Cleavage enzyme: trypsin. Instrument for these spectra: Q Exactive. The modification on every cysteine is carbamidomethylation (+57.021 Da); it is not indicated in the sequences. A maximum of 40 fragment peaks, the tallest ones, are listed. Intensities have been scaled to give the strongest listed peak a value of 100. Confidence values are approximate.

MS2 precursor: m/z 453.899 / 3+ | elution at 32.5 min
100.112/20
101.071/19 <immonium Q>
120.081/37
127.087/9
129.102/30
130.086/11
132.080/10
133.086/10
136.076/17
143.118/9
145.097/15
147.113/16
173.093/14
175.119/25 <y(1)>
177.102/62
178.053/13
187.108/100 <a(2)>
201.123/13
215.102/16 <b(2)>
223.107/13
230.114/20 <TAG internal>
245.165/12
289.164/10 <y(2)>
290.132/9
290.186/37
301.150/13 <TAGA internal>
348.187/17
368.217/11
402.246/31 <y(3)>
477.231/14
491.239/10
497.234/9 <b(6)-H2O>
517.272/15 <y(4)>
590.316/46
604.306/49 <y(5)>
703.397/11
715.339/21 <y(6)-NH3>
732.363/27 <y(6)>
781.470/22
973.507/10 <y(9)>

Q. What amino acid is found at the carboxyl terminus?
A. Arginine (R).

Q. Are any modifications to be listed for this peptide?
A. No.

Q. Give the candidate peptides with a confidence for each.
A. DVTAGAIQSDLNR
ID confidence: 99%

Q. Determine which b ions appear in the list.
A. b2.